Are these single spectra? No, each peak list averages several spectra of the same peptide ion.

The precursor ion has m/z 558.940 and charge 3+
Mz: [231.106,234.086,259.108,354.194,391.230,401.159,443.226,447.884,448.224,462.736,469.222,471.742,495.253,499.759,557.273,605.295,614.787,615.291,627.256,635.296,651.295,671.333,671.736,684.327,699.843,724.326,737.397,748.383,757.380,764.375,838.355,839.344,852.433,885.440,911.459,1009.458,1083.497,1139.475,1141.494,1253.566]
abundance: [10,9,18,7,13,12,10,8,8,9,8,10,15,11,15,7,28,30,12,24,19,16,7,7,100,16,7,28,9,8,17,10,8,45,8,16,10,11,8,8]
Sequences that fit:
1. EFGLDDLHLEDMIK | firm, 99%
Chemical formula: C74H115N17O25S; Calculated mass: 1673.7971 Da; Explained intensity: 60%
Peak annotations:
ion	m/z
y12²⁺	699.843
y7	885.440
y10²⁺ 13C	615.291
y6	748.383
y10²⁺	614.787
y5	635.296
b2-H2O	259.108
y11²⁺	671.333
y9²⁺	557.273
y3	391.230
GLDD internal	401.159
y8²⁺	499.759
y7²⁺	443.226
y11³⁺	447.884
y13-H2O²⁺	764.375
y11³⁺ 13C	448.224

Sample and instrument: Derived from Zea mays. The method of fragmentation was CID.